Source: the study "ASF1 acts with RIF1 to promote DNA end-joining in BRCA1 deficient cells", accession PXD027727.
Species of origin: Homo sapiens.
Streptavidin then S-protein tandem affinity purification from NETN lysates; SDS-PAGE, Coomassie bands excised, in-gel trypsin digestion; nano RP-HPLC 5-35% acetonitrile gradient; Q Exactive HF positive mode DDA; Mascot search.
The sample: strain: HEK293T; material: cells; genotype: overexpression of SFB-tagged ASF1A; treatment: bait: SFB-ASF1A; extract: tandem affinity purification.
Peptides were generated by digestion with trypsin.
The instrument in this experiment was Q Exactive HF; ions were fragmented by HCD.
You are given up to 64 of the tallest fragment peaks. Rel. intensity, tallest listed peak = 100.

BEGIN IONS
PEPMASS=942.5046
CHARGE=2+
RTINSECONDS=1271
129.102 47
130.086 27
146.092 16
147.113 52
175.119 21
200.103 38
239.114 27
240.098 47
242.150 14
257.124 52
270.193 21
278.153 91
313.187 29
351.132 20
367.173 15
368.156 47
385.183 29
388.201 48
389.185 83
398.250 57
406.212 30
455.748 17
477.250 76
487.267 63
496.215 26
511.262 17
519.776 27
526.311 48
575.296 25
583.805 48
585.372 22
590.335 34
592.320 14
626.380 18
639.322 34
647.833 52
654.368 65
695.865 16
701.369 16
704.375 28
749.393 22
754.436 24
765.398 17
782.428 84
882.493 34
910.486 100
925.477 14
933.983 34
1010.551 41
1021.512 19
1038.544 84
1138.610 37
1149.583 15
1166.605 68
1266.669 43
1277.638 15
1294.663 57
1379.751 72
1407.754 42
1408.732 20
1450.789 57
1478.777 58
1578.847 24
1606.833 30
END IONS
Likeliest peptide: RLQQQQQQQQLAQMK [0.99]
Theoretical neutral mass: 1882.9796 Da
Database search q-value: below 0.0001
Species: Homo sapiens
Ions assigned:
| m/z | ion |
|---|---|
| 147.113 | y1 |
| 278.153 | y2 |
| 406.212 | y3 |
| 477.250 | y4 |
| 590.335 | y5 |
| 270.193 | b2 |
| 398.250 | b3 |
| 526.311 | b4 |
| 654.368 | b5 |
| 782.428 | b6 |
| 910.486 | b7 |
| 455.748 | b7²⁺ |
| 1038.544 | b8 |
| 519.776 | b8²⁺ |
| 1166.605 | b9 |
| 583.805 | b9²⁺ |
| 1294.663 | b10 |
| 647.833 | b10²⁺ |
| 1407.754 | b11 |
| 704.375 | b11²⁺ |
| 1478.777 | b12 |
| 1606.833 | b13 |
| 129.102 | y1-H2O |
| 130.086 | y1-NH3 |
| 388.201 | y3-H2O |
| 389.185 | y3-NH3 |
| 701.369 | y6-NH3 |
| 765.398 | b6-NH3 |
| 1021.512 | b8-NH3 |
| 511.262 | b8-NH3²⁺ |
| 1149.583 | b9-NH3 |
| 575.296 | b9-NH3²⁺ |
| 1277.638 | b10-NH3 |
| 639.322 | b10-NH3²⁺ |
| 695.865 | b11-NH3²⁺ |
| 754.436 | a6 |
| 882.493 | a7 |
| 1010.551 | a8 |
| 1138.610 | a9 |
| 1266.669 | a10 |
| 1379.751 | a11 |
| 1450.789 | a12 |
| 1578.847 | a13 |
| 933.983 | p-NH3²⁺ |
| 200.103 | AQ internal |
| 242.150 | LQ internal |
| 257.124 | QQ internal |
| 313.187 | QLA internal |
| 385.183 | QQQ internal |